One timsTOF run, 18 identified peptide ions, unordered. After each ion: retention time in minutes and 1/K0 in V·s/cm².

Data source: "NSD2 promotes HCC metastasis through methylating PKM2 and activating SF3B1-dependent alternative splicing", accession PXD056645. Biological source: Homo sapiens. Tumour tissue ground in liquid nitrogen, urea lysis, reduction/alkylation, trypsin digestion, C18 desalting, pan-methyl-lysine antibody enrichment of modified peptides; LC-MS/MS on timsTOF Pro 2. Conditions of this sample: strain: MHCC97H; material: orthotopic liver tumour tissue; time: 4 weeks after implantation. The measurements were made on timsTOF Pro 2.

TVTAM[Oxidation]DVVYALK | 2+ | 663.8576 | 44.2 min | 0.996
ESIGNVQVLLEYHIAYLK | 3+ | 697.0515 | 54.2 min | 0.966
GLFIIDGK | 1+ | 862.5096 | 41.3 min | 1.319
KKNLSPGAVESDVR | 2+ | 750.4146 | 13.2 min | 1.021
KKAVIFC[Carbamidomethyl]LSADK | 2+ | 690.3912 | 24.8 min | 0.975
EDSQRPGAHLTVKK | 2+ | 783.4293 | 8.8 min | 1.040
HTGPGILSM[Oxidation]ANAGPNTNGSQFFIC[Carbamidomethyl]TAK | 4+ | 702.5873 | 37.9 min | 0.943
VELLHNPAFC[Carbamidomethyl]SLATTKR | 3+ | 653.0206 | 35.5 min | 0.915
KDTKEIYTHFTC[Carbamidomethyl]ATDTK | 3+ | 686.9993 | 21.2 min | 0.860
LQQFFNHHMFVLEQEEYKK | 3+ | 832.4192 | 36.4 min | 1.037
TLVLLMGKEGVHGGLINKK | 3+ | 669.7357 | 33.7 min | 0.973
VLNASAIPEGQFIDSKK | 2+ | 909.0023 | 35.2 min | 1.132
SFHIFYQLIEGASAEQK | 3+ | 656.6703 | 51.3 min | 0.921
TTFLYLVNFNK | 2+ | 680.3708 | 52.9 min | 0.966
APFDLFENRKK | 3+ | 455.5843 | 30.5 min | 0.779
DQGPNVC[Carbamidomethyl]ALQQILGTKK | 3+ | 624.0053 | 46.4 min | 0.867
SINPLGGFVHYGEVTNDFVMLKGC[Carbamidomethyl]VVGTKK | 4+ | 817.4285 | 51.7 min | 0.975
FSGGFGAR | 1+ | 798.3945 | 17.4 min | 1.312